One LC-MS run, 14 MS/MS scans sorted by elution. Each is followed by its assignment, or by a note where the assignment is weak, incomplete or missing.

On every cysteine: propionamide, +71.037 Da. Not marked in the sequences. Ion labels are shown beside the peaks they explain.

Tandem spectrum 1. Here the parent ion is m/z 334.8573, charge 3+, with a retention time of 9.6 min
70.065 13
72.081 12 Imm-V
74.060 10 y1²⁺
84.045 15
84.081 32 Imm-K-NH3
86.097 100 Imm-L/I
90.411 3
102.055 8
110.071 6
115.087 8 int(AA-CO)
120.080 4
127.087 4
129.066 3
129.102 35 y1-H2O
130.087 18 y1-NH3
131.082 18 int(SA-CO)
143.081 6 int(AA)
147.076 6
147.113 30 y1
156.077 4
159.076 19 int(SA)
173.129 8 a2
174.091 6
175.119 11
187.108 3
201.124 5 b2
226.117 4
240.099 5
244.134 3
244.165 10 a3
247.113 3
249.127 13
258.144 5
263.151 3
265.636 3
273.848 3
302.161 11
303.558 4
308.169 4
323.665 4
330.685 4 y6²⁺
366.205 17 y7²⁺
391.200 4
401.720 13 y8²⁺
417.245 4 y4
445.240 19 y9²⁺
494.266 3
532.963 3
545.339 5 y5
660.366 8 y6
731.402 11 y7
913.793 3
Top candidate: LSAADKGNVK - 99%
Mods: none
Precursor mass error: -0.5 ppm
Precursor neutral mass: 1001.550 Da
Cleavage: one end was not made by the enzyme

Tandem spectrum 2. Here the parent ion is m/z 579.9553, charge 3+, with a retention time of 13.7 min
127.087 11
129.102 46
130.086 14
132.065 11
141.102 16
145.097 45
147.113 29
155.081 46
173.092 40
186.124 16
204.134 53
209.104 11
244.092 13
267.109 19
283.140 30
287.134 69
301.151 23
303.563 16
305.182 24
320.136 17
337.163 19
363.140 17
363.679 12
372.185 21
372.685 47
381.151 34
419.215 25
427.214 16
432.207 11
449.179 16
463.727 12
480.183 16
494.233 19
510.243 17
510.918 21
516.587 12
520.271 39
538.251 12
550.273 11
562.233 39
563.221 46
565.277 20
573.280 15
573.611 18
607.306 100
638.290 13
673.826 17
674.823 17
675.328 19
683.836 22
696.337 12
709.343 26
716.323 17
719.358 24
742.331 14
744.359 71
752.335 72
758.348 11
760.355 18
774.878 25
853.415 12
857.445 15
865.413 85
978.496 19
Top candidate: no peptide assigned
Precursor neutral mass: 1736.844 Da

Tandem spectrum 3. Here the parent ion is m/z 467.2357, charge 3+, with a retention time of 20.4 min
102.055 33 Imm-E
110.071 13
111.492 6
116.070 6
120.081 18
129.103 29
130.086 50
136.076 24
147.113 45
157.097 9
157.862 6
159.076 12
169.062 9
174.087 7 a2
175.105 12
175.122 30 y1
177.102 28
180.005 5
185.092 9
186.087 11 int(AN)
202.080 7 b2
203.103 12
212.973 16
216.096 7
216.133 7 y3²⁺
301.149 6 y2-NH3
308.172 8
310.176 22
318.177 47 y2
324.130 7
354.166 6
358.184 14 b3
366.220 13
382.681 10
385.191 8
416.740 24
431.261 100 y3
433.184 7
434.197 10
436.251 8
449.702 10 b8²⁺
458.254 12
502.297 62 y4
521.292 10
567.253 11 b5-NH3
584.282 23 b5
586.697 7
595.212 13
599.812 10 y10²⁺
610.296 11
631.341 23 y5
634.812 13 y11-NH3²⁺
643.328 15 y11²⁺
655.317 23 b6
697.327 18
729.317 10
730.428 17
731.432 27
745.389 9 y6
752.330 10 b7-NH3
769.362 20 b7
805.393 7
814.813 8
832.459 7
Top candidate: NSRPEANEALE(me)R - 90%
Mods: methylation on E11
Precursor mass error: +0.1 ppm
Protein match: Chloride intracellular channel protein 4 (CLIC4, Q9XSA7)
Precursor neutral mass: 1398.685 Da

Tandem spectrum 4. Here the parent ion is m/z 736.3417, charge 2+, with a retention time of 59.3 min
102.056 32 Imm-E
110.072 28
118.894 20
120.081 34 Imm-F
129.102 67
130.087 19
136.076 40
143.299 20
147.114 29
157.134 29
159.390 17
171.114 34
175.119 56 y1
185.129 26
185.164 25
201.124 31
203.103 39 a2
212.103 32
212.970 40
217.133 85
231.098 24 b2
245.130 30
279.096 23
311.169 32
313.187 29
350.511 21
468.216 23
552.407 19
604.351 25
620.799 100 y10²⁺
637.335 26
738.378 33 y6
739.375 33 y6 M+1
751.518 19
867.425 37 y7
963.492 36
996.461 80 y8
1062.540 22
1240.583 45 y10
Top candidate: TEPFEESSFLER selected as M+1 - 90%
Mods: none
Protein match: Non-homologous end-joining factor 1 (NHEJ1, A0AAA9SB29)
Precursor neutral mass: 1470.669 Da (M+1 peak)

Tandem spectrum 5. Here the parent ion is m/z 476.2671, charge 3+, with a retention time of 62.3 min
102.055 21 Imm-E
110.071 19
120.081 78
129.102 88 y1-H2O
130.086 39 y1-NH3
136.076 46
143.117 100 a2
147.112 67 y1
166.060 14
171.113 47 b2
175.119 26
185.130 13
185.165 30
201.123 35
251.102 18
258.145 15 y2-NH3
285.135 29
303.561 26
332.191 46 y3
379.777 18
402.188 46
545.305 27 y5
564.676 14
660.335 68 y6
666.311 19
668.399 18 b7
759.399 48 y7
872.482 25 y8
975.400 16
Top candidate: GLEVGVLVN(deam)NVGQK - 95%
Mods: deamidation on N9
Precursor mass error: -2.3 ppm
Precursor neutral mass: 1425.779 Da

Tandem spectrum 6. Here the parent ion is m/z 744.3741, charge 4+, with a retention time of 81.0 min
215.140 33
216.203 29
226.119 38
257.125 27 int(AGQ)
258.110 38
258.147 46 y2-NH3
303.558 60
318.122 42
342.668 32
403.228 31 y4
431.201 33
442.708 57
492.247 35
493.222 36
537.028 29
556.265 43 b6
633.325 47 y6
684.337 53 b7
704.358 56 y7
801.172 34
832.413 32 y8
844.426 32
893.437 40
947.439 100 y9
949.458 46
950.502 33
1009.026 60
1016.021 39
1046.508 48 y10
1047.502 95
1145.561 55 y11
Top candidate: QVEGAAQEAVTSAGTAVQQVVDQATEAGQK selected as M+3 - 90%
Mods: none
Protein match: Adiposis regulatory factor (ADIRF, A0ABI0NN42)
Precursor neutral mass: 2973.467 Da (M+3 peak)

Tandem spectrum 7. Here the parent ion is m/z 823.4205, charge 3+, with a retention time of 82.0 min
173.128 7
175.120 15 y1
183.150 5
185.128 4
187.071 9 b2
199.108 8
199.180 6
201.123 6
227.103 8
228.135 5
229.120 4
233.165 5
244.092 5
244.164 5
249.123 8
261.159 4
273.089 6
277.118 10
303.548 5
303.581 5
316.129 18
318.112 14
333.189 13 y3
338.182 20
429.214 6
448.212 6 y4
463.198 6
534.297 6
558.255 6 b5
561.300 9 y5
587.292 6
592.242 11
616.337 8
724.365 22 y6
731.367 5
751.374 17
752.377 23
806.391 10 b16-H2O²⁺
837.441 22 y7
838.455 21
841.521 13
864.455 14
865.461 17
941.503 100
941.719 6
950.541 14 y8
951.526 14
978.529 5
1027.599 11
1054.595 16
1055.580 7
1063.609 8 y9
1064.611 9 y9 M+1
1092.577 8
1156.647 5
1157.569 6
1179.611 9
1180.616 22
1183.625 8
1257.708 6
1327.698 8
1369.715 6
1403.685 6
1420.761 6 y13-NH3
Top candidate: ADKDQAN(deam)DGLSSSLLILYLDSAR selected as M+2 - 55% / ADKDQANDGLSSSLLILYLDSAR selected as M+3 - 30%
The 1 Da shift has two readings: isotope or deamidation.
Precursor neutral mass: 2467.240 Da (M+2 peak)

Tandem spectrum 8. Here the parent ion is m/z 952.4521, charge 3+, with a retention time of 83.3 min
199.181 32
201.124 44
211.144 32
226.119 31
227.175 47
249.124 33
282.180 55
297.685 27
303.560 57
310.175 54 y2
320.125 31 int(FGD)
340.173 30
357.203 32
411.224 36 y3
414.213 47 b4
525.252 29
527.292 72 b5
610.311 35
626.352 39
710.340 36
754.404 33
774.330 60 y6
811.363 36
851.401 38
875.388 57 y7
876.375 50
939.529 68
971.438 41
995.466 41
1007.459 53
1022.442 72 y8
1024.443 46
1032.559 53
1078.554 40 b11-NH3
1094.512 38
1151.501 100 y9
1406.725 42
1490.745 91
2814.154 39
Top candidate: GLWGLVNNAGISTFGDVEFTSM(ox)ETYK selected as M+3 - 30% / GLWGLVN(deam)NAGISTFGDVEFTSM(ox)ETYK selected as M+2 - 30% / GLWGLVNN(deam)AGISTFGDVEFTSM(ox)ETYK selected as M+2 - 25%
The 1 Da shift has two readings: isotope or deamidation.
Protein match: D-beta-hydroxybutyrate dehydrogenase, mitochondrial (BDH1, Q02337)
Precursor neutral mass: 2854.334 Da (M+3 peak)

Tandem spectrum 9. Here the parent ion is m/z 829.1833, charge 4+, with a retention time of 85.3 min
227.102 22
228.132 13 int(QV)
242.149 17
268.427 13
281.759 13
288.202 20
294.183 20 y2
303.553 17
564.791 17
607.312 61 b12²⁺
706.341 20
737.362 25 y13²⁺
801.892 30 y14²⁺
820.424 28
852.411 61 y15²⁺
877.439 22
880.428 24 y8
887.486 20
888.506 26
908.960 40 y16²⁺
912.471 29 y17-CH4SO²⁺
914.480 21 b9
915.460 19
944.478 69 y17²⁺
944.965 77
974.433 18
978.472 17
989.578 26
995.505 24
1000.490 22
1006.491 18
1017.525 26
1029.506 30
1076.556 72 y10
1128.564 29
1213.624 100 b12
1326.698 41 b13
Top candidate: AFLTGSHISLADLVAITELM(ox)HPVGAGCQVFK selected as M+1 - 70% / AFLTGSHISLADLVAITELMH(ox)PVGAGCQVFK selected as M+1 - 15%
The fragments leave the site open.
Protein match: Glutathione S-transferase theta-1 (GSTT1, Q2NL00)
Precursor neutral mass: 3312.704 Da (M+1 peak)

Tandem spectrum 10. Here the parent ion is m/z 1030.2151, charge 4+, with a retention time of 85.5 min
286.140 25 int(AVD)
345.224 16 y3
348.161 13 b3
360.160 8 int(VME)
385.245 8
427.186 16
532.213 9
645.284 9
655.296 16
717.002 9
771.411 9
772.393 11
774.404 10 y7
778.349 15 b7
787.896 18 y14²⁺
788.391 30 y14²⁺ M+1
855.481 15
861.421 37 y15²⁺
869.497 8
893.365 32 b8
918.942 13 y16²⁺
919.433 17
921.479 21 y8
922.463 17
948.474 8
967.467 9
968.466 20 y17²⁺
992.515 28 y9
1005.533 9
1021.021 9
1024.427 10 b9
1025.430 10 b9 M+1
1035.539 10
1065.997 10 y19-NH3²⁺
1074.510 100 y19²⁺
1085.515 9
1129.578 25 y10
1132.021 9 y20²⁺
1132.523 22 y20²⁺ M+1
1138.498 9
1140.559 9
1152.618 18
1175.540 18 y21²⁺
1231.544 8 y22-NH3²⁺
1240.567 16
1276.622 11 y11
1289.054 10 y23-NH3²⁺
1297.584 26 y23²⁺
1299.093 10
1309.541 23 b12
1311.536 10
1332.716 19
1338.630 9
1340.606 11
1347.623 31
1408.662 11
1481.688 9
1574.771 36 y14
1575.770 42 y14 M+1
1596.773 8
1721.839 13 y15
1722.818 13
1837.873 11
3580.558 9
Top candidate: M(ox)TVMEAVDMLDGLVDESDPDVDFPNSFHAFQTAEGIR selected as M+3 - 85% / MTVM(ox)EAVDMLDGLVDESDPDVDFPNSFHAFQTAEGIR selected as M+3 - 10%
The fragments leave the site open.
Mods: oxidation on M1
Protein match: Inositol oxygenase (MIOX, A7MBE4)
Precursor neutral mass: 4116.831 Da (M+3 peak)

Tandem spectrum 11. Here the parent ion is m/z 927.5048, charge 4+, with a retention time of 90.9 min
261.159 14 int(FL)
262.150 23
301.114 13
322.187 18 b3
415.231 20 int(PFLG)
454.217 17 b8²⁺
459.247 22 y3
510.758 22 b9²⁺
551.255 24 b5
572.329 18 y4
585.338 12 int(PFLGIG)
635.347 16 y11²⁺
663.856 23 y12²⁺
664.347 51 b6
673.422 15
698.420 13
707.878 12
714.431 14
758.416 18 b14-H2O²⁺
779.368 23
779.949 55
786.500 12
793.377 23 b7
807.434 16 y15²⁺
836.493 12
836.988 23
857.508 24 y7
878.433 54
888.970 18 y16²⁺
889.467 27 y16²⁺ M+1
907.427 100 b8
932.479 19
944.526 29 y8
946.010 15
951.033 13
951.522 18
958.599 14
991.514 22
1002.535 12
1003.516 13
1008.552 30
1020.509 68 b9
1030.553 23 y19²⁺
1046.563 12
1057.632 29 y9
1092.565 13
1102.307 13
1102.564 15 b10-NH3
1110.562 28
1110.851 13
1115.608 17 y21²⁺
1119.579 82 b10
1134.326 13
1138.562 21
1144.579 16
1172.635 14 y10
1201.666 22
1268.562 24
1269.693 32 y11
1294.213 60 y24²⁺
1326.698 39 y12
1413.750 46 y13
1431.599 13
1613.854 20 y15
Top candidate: AHLNDLENIVPFLGIGLLYSLSGPDLSTAILHFR selected as M+1 - 99%
Mods: none
Protein match: Microsomal glutathione S-transferase 1 (MGST1, Q64L89)
Precursor neutral mass: 3705.990 Da (M+1 peak)

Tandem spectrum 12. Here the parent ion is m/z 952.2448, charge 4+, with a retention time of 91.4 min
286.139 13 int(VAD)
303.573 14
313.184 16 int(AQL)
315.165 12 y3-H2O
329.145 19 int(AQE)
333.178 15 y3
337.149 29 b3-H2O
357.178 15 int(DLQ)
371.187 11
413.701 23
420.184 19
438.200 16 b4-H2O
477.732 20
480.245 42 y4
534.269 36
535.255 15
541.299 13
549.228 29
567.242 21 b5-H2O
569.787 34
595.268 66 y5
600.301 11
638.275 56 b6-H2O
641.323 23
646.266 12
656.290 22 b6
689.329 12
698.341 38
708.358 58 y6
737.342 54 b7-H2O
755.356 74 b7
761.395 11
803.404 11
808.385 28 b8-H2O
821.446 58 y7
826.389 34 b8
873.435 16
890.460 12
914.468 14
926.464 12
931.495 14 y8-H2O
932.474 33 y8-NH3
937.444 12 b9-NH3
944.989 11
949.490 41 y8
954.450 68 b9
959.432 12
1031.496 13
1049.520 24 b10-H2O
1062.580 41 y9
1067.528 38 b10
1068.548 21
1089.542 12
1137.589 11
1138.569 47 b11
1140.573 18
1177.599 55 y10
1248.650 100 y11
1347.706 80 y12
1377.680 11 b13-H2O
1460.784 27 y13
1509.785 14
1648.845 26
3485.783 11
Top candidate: EPQTEAVAQLAQELYNSGLLSTLVADLQLIDFEGK selected as M+2 - 60% / EPQTEAVAQLAQELYN(deam)SGLLSTLVADLQLIDFEGK selected as M+1 - 40%
The 1 Da shift has two readings: isotope or deamidation.
Protein match: Calcium-binding protein 39 (CAB39, Q29RI6)
Precursor neutral mass: 3804.950 Da (M+2 peak)

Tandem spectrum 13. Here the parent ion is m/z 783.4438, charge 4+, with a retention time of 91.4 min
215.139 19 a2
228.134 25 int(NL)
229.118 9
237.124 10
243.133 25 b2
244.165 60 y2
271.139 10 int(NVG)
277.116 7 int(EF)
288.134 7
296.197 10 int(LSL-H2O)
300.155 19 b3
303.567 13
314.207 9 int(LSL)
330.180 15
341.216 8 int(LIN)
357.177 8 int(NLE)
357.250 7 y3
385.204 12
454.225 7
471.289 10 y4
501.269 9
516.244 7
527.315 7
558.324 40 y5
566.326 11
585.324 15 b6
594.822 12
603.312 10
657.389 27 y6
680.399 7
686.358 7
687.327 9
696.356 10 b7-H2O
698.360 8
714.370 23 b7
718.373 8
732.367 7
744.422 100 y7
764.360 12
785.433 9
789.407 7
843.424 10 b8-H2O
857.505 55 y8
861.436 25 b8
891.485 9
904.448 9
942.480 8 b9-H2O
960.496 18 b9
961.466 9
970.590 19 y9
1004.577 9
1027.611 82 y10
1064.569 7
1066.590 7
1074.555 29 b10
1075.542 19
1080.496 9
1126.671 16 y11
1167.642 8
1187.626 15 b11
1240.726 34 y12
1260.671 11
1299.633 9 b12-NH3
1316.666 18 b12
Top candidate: IEGLTAEFVNLEFLSLINVGLISVSNLPK selected as M+1 - 99%
Mods: none
Protein match: Acidic leucine-rich nuclear phosphoprotein 32 family member B (ANP32B, Q3SZC6)
Precursor neutral mass: 3129.746 Da (M+1 peak)

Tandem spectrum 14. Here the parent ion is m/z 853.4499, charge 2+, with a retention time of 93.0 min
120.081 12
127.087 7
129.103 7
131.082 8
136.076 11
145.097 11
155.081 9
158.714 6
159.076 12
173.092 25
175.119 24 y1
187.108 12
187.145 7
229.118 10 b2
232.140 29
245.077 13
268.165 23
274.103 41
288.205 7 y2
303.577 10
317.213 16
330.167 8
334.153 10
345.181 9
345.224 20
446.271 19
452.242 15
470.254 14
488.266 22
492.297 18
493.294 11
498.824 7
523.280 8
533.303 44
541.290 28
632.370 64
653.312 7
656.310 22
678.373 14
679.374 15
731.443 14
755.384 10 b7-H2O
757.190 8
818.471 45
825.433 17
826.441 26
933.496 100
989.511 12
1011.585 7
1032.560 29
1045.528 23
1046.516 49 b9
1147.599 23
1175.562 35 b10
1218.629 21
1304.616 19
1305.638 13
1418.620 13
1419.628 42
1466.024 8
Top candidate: DLKLSTDVCEQILR selected as M+2 - 40% / DLKLSTDVCEQ(deam)ILR selected as M+1 - 10% / none of these - 50%
The 1 Da shift has two readings: isotope or deamidation.
Precursor neutral mass: 1704.885 Da (M+2 peak)

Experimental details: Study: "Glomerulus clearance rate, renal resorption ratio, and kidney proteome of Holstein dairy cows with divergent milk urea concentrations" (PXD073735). Material from Bos taurus was analysed. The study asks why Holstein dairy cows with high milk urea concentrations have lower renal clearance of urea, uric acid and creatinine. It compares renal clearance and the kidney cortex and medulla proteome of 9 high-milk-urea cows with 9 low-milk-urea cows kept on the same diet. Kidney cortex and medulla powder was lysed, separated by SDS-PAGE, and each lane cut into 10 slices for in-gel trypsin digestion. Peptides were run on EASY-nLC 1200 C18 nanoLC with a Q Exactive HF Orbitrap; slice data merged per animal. The sample: strain: German Holstein; material: kidney cortex and medulla; medium: total mixed ration, 15% crude protein. Digestion was done with trypsin. The instrument was Q Exactive HF.